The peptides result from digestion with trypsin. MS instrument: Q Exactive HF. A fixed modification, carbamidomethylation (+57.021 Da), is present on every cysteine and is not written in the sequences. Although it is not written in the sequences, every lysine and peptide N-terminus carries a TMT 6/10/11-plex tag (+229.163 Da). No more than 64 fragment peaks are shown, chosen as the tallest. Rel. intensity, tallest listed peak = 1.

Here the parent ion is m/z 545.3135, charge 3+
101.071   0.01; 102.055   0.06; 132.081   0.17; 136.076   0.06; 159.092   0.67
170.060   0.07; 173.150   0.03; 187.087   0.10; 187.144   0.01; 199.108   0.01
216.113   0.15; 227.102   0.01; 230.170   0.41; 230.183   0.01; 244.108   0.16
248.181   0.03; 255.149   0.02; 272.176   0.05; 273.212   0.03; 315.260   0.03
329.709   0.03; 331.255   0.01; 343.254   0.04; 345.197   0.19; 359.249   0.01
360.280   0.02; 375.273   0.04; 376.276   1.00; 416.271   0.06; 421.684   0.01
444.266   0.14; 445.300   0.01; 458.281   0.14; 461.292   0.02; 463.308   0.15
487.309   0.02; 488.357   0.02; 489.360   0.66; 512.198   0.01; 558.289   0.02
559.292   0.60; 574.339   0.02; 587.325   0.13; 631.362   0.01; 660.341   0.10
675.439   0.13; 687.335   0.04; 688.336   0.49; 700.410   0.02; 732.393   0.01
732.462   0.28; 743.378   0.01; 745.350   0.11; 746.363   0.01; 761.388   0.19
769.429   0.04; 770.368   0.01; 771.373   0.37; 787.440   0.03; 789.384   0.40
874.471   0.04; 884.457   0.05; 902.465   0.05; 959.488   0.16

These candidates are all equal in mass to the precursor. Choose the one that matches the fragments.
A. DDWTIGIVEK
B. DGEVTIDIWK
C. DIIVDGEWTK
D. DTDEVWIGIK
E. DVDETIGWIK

E - DVDETIGWIK.

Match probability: 0.99
Identified fragments: imm(E) 102.055 | imm(W) 159.092 | internal GW-28 216.113 | intact tag 230.170 | internal GW 244.108 | y(3)-17(2+) 329.709 | b(1) 345.197 | y(1)-17 359.249 | y(1) 376.276 | a(2) 416.271 | b(2) 444.266 | y(2) 489.360 | b(3) 559.292 | y(8)-17(2+) 587.325 | a(4) 660.341 | y(3) 675.439 | b(4) 688.336 | y(4) 732.462 | a(5) 761.388 | b(5)-18 771.373 | b(5) 789.384 | a(6) 874.471 | b(6)-18 884.457 | b(6) 902.465 | b(7) 959.488